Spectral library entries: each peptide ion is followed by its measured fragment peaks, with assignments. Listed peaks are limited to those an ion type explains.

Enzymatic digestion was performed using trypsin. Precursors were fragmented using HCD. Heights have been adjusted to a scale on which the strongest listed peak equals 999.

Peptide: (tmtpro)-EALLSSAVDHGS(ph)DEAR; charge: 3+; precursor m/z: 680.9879
{102.054, 72} <immonium E>
{110.071, 171} <immonium H>
{175.118, 190} <y1>
{246.154, 295} <y2>
{305.212, 249} <cleaved tag>
{375.197, 163} <y3>
{377.165, 165} <y7-H3PO4^2+>
{426.153, 159} <y7^2+>
{434.254, 87} <b1>
{434.678, 85} <y8-H3PO4^2+>
{483.667, 64} <y8^2+>
{490.222, 69} <y4>
{505.291, 284} <b2>
{606.763, 61} <y12-H3PO4^2+>
{616.265, 365} <y6-H3PO4>
{618.375, 747} <b3>
{648.327, 999} <precursor-H3PO4^3+>
{727.379, 60} <b12-H3PO4^2+>
{731.459, 234} <b4>
{753.323, 403} <y7-H3PO4>
{784.893, 99} <b13-H3PO4^2+>
{800.478, 95} <b5-H2O>
{818.487, 135} <b5>
{849.413, 79} <b14-H3PO4^2+>
{868.348, 310} <y8-H3PO4>
{887.510, 133} <b6-H2O>
{905.521, 81} <b6>
{958.541, 73} <b7-H2O>
{967.416, 159} <y9-H3PO4>
{976.556, 124} <b7>
{1038.452, 67} <y10-H3PO4>
{1075.625, 64} <b8>
{1125.485, 107} <y11-H3PO4>
{1190.651, 189} <b9>
{1212.517, 158} <y12-H3PO4>
{1325.601, 61} <y13-H3PO4>
Probability: 99%

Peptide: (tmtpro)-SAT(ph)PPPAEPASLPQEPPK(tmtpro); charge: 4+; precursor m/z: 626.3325
{141.101, 29} <internal-PA-CO>
{169.096, 58} <internal-PA>
{198.123, 48} <internal-PQ-CO>
{226.117, 325} <internal-PQ>
{238.117, 230} <internal-PAS-H2O>
{256.128, 92} <internal-PAS>
{258.107, 41} <internal-QE>
{274.689, 299} <y2^2+>
{298.138, 55} <internal-PAE>
{305.213, 62} <cleaved tag>
{323.215, 664} <y3^2+>
{355.159, 405} <internal-PQE>
{363.201, 32} <internal-PPPA>
{369.211, 28} <internal-PASL>
{392.245, 31} <b1>
{395.191, 65} <internal-PPAE>
{451.318, 376} <y1>
{463.281, 47} <b2>
{492.243, 118} <internal-PPPAE>
{500.291, 68} <y6^2+>
{546.319, 606} <b3-H3PO4>
{548.370, 999} <y2>
{643.371, 104} <b4-H3PO4>
{644.295, 113} <b3>
{645.423, 749} <y3>
{741.347, 48} <b4>
{756.452, 74} <y4-H2O>
{774.465, 47} <y4>
{908.512, 32} <b7-H3PO4>
{999.574, 59} <y6>
{1006.488, 35} <b7>
{1037.554, 144} <b8-H3PO4>
{1135.530, 147} <b8>
Probability: 99%

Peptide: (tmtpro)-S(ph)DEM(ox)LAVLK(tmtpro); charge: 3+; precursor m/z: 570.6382
{102.054, 38} <immonium E>
{305.213, 286} <cleaved tag>
{451.317, 999} <y1>
{489.260, 71} <b2-H3PO4>
{564.401, 727} <y2>
{618.302, 86} <b3-H3PO4>
{663.468, 325} <y3>
{688.282, 65} <a3>
{716.278, 151} <b3>
{734.505, 125} <y4>
{765.335, 155} <b4-H3PO4>
{863.312, 574} <b4>
{878.419, 34} <b5-H3PO4>
{949.456, 71} <b6-H3PO4>
{976.395, 28} <b5>
{1047.433, 75} <b6>
Probability: 99%